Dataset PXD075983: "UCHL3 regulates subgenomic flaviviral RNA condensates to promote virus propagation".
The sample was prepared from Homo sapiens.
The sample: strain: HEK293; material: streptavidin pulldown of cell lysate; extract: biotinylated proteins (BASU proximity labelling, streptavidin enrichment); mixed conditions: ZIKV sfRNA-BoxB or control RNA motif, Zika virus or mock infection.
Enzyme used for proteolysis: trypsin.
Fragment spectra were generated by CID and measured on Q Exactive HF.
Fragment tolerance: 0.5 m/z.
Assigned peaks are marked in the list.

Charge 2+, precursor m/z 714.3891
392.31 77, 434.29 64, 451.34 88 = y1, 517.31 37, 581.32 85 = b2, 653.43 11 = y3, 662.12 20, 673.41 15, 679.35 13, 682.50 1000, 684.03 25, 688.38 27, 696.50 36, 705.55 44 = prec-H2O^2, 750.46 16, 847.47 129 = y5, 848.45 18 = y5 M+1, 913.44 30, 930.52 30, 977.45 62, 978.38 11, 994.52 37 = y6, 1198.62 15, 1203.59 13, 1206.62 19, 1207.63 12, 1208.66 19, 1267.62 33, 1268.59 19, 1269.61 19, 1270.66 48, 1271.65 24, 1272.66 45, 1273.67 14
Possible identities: {"[+304.2071]-EM[+15.9949]PPSDK[+304.2071]": "99%"}
Formula: C49[13C]14H104N10[15N]4O20S | Monoisotopic mass: 1426.7623 Da | Mass error: +0.9 ppm | Bond coverage: 4 of 6 | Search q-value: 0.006 | Source protein: ATP-binding cassette sub-family F member 2 (ABCF2, Q9UG63) | Observed mass: 1426.764 Da | Order taken from the database: S5-D6